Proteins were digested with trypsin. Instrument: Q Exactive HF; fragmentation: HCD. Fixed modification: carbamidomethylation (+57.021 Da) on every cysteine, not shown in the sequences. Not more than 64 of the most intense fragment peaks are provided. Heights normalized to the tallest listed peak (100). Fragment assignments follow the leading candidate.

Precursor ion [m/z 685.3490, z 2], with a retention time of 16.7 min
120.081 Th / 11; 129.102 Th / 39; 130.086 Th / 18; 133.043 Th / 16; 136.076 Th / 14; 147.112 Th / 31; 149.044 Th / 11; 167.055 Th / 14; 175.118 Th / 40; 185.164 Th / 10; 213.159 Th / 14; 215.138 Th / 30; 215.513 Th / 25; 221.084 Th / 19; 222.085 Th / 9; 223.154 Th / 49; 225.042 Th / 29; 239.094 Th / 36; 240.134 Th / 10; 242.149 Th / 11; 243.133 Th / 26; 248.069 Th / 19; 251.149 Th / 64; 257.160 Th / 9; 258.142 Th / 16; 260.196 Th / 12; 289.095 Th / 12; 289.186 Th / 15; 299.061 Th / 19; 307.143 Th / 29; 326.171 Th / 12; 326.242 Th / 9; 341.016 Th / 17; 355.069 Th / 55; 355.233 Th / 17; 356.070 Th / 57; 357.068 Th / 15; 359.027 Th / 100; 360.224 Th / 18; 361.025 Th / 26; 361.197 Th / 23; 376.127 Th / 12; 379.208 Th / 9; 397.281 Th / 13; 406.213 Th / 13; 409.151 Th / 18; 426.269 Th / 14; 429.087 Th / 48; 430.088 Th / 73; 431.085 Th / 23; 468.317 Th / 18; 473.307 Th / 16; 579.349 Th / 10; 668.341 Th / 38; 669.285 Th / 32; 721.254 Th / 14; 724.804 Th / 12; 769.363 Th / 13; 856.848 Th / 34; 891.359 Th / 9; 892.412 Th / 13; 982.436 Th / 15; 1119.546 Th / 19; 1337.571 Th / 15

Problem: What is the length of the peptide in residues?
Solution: Length: 11 residues.

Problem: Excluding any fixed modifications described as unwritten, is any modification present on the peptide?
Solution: None to report.

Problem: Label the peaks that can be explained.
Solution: 147.112 = y1, 892.412 = y7, 1119.546 = y9, 251.149 = b2, 379.208 = b3, 982.436 = b8, 129.102 = y1-H2O, 130.086 = y1-NH3, 257.160 = y2-H2O, 258.142 = y2-NH3, 361.197 = b3-H2O, 223.154 = a2, 133.043 = Imm-C(cam)

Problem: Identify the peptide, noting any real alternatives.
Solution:
#1 HLQVSCQELQK (prob. 0.99)

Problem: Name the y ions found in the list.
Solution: y1, y7 and y9.